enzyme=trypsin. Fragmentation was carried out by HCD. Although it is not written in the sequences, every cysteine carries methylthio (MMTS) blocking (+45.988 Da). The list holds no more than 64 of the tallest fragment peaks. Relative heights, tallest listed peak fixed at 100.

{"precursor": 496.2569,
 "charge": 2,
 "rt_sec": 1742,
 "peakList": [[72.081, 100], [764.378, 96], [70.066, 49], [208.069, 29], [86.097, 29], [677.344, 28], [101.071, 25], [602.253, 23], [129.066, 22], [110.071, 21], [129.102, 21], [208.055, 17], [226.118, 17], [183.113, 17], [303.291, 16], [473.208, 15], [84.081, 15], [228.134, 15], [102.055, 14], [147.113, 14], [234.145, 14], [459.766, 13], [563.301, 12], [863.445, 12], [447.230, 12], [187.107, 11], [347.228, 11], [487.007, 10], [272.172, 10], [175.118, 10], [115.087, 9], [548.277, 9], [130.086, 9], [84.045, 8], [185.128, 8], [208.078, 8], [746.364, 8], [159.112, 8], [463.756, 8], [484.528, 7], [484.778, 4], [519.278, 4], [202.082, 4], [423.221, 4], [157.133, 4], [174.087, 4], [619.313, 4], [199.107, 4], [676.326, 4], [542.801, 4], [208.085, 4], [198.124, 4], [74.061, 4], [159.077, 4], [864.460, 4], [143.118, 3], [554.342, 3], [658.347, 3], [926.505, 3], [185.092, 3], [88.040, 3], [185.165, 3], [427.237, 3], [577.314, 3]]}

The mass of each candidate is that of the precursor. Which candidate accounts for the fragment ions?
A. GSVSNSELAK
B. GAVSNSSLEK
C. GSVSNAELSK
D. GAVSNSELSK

D

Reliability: firm
Labelled peaks:
- 147.11: y1+ +K
- 234.15: y2+ +S
- 347.23: y3+ +L
- 563.30: y5+ +SE
- 677.34: y6+ +N
- 764.38: y7+ +S
- 863.45: y8+ +V
- 129.07: b2+ +GA
- 228.13: b3+ +V
- 129.10: y1-H2O+
- 130.09: y1-NH3+
- 746.36: y7-H2O+
- 423.22: y8-H2O++
- 101.07: a2+
- 159.11: int. VS-CO
- 174.09: int. SN-CO
- 187.11: int. VS
- 202.08: int. SN
- 72.08: Imm-V
- 84.05: Imm-E-H2O
- 84.08: Imm-K-NH3
- 86.10: Imm-L/I
- 102.06: Imm-E